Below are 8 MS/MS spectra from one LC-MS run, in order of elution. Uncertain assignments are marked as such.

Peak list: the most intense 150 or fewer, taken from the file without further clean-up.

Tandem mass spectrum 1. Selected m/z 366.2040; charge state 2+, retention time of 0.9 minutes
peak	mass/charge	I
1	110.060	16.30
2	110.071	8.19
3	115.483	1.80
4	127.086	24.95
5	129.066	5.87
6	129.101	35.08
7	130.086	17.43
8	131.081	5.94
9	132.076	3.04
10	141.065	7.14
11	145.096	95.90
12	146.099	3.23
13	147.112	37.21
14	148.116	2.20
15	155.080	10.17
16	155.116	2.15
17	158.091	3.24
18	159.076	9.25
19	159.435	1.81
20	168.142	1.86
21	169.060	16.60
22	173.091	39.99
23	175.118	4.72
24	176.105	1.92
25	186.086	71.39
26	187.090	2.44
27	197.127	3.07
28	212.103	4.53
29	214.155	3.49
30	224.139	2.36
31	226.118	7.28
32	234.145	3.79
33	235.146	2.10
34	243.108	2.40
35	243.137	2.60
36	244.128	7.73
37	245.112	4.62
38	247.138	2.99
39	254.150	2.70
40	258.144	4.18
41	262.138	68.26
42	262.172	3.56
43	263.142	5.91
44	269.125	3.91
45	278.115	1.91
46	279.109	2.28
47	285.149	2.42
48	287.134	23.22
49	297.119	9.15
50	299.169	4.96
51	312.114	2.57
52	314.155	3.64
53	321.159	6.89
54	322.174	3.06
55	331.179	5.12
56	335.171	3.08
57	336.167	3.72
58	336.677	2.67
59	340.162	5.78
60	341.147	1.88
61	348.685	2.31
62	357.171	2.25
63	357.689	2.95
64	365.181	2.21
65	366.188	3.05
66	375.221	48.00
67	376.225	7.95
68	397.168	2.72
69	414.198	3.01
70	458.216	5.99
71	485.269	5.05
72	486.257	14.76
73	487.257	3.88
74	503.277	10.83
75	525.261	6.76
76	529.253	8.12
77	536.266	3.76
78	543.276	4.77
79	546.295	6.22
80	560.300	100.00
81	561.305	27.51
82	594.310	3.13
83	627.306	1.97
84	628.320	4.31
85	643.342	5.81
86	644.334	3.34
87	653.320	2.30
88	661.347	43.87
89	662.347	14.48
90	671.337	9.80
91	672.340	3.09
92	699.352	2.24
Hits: unidentified

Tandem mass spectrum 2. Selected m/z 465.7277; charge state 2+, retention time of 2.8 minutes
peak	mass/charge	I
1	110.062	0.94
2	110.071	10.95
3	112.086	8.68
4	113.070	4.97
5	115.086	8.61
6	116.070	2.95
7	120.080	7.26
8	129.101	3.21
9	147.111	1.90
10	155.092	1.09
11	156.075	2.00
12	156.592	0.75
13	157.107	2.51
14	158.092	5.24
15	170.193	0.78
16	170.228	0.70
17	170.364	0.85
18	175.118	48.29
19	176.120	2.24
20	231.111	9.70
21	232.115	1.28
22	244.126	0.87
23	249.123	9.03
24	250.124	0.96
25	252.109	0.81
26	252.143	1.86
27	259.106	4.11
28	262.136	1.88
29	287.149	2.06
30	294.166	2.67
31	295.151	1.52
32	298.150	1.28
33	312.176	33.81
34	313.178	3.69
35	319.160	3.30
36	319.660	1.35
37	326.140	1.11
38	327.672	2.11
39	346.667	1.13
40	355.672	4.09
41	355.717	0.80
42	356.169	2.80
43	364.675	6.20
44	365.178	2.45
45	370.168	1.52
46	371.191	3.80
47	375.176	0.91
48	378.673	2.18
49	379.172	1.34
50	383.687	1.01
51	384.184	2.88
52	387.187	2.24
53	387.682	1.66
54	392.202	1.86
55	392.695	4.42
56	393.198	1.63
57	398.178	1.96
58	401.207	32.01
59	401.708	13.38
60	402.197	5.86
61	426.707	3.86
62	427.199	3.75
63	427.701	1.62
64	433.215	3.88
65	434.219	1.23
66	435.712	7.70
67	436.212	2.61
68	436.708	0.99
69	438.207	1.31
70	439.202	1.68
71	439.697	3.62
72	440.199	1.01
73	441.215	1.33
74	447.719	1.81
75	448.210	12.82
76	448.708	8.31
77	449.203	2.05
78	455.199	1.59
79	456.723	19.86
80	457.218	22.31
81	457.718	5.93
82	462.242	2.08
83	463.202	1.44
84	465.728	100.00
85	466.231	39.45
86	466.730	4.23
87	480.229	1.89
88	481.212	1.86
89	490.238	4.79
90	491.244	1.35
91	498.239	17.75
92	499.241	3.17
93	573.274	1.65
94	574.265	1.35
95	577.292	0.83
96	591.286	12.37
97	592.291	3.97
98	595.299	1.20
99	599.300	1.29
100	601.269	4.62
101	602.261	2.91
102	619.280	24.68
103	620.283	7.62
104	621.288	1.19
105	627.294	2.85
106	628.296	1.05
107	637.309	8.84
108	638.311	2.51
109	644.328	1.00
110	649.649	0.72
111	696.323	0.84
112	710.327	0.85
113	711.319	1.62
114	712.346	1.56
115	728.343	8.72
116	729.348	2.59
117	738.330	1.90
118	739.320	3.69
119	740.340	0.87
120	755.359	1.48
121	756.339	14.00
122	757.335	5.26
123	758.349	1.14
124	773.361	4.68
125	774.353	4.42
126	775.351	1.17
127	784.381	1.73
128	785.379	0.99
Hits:
1) EFRGEHR: 0.95
Peaks accounted for: 110.07 (H immonium), 112.09 (R-17 immonium), 120.08 (F immonium), 157.11 (y1-18), 158.09 (y1-17), 175.12 (y1), 176.12 (y1 M+1), 249.12 (a2), 250.12 (a2 M+1), 259.11 (b2-18), 294.17 (y2-18), 295.15 (y2-17), 312.18 (y2), 313.18 (y2 M+1), 319.16 (y5-17^2+), 319.66 (y5-17^2+ M+1), 327.67 (y5^2+), 378.67 (b6^2+), 379.17 (b6^2+ M+1), 392.20 (y6-18^2+), 392.70 (y6-17^2+), 393.20 (y6-17^2+ M+1), 401.21 (y6^2+), 401.71 (y6^2+ M+1), 433.22 (b3), 434.22 (b3 M+1), 441.22 (y3), 456.72 (precursor-18^2+), 457.22 (precursor-17^2+), 457.72 (precursor-17^2+ M+1), 462.24 (a4), 465.73 (precursor^2+), 466.23 (precursor^2+ M+1), 466.73 (precursor^2+ M+2), 480.23 (y4-18), 481.21 (y4-17), 490.24 (b4), 491.24 (b4 M+1), 498.24 (y4), 499.24 (y4 M+1), 591.29 (a5), 592.29 (a5 M+1), 601.27 (b5-18), 619.28 (b5), 620.28 (b5 M+1), 621.29 (b5 M+2), 637.31 (y5-17), 638.31 (y5-17 M+1), 728.34 (a6), 729.35 (a6 M+1), 738.33 (b6-18), 756.34 (b6), 784.38 (y6-17), 785.38 (y6-17 M+1)

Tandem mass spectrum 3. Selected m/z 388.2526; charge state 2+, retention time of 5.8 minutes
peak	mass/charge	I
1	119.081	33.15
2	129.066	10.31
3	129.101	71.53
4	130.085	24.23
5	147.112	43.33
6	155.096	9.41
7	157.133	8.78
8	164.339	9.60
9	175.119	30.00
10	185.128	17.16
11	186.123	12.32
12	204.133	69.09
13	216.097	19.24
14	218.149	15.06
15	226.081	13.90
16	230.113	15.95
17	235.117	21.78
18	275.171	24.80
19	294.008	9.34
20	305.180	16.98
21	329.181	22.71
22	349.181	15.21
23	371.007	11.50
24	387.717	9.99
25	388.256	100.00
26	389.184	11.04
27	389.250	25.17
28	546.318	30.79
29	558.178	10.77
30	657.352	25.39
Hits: unknown

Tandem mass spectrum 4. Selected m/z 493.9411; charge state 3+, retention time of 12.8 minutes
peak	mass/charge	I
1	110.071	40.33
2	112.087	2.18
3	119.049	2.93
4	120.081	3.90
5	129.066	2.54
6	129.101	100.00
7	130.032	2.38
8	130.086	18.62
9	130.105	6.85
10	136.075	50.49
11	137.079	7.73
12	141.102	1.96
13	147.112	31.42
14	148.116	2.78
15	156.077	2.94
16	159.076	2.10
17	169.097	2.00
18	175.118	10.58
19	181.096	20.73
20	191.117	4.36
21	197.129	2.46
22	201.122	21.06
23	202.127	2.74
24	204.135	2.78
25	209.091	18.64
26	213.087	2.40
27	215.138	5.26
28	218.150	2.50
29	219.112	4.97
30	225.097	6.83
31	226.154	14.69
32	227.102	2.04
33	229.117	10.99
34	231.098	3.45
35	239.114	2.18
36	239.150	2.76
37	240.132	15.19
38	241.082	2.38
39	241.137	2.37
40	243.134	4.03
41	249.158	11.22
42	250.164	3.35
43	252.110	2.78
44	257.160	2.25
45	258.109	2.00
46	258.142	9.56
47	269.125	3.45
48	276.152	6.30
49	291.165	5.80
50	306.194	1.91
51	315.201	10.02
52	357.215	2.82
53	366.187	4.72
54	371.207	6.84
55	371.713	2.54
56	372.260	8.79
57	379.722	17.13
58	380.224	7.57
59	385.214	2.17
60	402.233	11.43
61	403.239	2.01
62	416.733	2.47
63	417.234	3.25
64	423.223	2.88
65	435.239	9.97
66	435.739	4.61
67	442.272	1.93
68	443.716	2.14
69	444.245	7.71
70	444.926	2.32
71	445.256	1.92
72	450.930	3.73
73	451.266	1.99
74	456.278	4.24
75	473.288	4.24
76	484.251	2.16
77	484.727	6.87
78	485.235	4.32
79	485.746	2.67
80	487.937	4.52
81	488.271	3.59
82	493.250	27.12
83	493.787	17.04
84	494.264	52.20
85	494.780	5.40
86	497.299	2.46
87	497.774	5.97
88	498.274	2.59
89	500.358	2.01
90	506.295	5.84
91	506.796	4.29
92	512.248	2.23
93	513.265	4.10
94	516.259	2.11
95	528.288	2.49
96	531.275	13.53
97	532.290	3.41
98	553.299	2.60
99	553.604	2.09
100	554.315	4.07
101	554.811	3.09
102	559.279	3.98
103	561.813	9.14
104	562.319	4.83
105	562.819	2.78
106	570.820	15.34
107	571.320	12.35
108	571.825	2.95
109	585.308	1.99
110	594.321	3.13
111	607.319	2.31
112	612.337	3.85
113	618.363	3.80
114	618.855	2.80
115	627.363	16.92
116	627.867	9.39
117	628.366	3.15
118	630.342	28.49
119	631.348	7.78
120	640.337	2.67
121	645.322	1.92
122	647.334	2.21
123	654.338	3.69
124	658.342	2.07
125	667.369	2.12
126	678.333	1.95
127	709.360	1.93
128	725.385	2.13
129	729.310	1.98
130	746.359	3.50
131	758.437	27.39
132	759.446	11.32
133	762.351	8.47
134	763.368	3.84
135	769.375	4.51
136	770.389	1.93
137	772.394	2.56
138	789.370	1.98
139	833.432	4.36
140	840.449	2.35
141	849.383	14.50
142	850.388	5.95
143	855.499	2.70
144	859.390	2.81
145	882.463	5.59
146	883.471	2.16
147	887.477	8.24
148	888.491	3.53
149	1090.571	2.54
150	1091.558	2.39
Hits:
1) EPIERPEEKPKK: 0.98
Peaks accounted for: 112.09 (R-17 immonium), 129.10 (y1-18), 130.09 (y1-17), 130.11 (y1-18 M+1), 147.11 (y1), 148.12 (y1 M+1), 209.09 (b2-18), 227.10 (b2), 306.19 (y5-18^2+), 315.20 (y5^2+), 371.21 (y6-17^2+), 372.26 (y3), 379.72 (y6^2+), 380.22 (y6^2+ M+1), 450.93 (y11^3+), 451.27 (y11^3+ M+1), 487.94 (precursor-18^3+), 488.27 (precursor-18^3+ M+1), 500.36 (y4), 506.30 (y8^2+), 506.80 (y8^2+ M+1), 561.81 (y9-18^2+), 562.32 (y9-18^2+ M+1), 562.82 (y9-18^2+ M+2), 570.82 (y9^2+), 571.32 (y9^2+ M+1), 571.83 (y9^2+ M+2), 607.32 (b5-18), 627.36 (y10^2+), 627.87 (y10^2+ M+1), 628.37 (y10^2+ M+2), 758.44 (y6), 759.45 (y6 M+1)
Likely also present: VEKVESPAK [z=2] - 218.15 (y2), 229.12 (b2), 402.23 (y4), 456.28 (b4), 531.28 (y5), 630.34 (y6), 887.48 (y8)

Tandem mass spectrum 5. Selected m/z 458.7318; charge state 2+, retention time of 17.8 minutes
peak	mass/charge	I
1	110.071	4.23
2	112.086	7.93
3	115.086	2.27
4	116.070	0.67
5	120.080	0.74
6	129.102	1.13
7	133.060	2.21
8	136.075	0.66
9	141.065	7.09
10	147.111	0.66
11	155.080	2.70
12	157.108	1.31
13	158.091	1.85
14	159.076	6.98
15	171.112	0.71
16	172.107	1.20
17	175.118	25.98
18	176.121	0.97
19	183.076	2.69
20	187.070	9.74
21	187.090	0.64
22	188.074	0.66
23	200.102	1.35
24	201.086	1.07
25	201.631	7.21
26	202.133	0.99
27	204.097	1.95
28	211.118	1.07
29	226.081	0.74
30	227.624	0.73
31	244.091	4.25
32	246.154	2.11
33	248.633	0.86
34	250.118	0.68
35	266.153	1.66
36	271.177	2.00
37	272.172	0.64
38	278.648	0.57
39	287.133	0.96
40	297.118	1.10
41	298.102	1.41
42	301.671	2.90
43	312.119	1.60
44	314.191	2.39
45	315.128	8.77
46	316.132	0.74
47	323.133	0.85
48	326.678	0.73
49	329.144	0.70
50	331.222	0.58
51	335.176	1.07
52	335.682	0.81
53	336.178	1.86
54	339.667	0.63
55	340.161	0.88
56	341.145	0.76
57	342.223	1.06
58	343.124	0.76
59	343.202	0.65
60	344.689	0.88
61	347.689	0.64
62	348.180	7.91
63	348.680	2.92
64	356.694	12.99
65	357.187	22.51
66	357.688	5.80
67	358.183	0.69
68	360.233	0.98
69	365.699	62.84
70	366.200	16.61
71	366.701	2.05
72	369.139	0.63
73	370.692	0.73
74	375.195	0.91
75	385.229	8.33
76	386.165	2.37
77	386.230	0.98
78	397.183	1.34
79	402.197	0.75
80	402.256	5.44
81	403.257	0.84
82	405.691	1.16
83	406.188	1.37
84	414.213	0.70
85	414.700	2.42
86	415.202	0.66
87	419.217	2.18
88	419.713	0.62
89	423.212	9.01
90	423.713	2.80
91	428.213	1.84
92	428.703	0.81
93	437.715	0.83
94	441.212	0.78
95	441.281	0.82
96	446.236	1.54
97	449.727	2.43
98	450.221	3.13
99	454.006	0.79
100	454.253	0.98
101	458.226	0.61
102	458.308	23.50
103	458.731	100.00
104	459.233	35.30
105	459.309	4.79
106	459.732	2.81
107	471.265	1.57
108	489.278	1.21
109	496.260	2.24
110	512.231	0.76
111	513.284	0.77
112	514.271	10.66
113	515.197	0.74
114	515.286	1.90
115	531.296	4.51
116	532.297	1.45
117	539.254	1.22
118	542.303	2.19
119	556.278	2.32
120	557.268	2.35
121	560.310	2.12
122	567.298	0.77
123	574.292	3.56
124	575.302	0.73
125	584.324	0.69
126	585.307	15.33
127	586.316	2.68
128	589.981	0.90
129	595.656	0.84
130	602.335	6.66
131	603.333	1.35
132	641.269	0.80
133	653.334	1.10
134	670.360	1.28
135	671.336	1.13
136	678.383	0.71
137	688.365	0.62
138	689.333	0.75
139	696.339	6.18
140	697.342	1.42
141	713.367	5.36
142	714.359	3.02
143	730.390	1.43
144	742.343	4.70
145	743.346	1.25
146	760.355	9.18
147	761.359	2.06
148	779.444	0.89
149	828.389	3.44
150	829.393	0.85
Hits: no confident match

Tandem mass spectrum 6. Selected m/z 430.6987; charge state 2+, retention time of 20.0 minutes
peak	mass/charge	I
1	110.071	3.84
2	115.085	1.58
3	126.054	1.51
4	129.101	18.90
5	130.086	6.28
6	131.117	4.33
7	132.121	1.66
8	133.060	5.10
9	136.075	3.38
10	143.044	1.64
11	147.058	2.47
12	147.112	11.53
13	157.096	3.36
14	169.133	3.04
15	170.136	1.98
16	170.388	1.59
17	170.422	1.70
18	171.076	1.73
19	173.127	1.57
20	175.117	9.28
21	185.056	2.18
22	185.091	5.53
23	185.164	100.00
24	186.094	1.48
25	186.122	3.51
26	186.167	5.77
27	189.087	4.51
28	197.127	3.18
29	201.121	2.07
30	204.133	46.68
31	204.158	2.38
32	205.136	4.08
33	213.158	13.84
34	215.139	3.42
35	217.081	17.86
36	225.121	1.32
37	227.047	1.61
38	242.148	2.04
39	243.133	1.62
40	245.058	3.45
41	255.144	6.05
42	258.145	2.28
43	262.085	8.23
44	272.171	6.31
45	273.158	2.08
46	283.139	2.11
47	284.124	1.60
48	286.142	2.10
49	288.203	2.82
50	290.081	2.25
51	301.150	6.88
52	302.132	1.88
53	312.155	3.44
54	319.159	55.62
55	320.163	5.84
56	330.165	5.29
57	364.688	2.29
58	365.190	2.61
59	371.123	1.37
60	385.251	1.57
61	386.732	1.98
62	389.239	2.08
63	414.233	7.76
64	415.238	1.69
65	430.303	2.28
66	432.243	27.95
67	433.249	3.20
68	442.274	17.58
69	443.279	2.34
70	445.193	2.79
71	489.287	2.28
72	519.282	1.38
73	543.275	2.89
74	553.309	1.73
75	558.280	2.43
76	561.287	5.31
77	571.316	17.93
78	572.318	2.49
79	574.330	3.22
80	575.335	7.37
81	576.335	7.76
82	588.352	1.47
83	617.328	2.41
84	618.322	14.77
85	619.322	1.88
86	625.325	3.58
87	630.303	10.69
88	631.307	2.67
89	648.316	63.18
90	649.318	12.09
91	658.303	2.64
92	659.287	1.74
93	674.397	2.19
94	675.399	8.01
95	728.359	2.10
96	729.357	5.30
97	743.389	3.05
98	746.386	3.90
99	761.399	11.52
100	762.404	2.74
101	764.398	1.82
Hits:
1) DC[+71.0371]EGLPR: 0.80
Peaks accounted for: 175.12 (y1), 255.14 (y2-17), 262.09 (a2), 272.17 (y2), 290.08 (b2), 385.25 (y3), 442.27 (y4), 443.28 (y4 M+1), 553.31 (y5-18), 571.32 (y5), 572.32 (y5 M+1)

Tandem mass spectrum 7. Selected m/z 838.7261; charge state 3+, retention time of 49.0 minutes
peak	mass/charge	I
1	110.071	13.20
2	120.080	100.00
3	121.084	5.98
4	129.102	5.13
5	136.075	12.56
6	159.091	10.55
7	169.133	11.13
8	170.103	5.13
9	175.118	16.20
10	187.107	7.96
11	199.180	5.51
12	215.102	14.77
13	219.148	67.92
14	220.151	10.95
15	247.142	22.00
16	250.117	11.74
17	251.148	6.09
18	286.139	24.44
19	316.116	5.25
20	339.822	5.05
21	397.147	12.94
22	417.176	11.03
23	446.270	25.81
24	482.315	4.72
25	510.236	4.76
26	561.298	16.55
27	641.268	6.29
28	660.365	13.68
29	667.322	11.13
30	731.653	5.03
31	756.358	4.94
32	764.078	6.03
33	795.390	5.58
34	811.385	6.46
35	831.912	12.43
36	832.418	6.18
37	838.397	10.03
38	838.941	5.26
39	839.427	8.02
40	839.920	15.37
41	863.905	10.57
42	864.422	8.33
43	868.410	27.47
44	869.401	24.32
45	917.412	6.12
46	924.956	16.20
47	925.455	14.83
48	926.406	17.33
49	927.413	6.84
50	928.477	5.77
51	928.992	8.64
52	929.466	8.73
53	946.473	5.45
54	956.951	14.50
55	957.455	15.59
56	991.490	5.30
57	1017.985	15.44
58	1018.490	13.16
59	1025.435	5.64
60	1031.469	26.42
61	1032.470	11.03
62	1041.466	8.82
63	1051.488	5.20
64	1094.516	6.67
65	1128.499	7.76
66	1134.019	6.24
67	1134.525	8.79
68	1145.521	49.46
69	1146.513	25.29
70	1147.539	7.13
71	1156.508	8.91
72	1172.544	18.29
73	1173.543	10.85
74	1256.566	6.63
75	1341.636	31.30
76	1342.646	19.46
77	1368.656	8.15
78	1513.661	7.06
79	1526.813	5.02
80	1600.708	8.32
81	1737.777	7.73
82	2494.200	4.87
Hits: unknown

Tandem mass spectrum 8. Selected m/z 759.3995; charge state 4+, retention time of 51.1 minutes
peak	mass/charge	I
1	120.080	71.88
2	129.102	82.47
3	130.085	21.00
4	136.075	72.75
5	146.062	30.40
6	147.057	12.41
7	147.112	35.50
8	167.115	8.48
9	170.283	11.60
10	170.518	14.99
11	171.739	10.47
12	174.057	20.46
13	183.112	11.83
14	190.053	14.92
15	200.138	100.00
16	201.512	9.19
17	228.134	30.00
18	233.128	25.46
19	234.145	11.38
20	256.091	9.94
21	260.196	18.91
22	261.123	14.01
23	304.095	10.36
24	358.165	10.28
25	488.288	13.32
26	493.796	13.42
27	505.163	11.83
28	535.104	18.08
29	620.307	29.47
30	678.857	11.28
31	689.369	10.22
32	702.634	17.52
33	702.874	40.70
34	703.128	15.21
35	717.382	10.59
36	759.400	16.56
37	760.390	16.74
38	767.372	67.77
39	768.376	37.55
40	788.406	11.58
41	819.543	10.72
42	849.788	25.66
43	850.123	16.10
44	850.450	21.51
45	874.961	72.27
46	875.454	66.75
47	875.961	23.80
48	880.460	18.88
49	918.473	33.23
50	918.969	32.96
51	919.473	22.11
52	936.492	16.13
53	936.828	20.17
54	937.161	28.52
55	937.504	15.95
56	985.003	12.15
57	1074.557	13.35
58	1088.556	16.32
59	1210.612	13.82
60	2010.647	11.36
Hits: no confident match

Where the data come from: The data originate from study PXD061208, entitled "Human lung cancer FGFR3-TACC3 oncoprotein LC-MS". The sample originates from Homo sapiens. The study looks for interaction partners that may mediate oncogenesis driven by the FGFR3-TACC3 fusion in lung cancer. FLAG immunoprecipitates from A549 cells expressing FGFR3 or one of two FGFR3-TACC3 fusion variants (FTS, FTL) were analysed by label-free quantitative proteomics. The sample: strain: A549; material: cell lysate immunoprecipitate; extract: anti-FLAG immunoprecipitation. The digest was prepared with trypsin. MS instrument: Orbitrap Exploris 480 | fragmentation: HCD.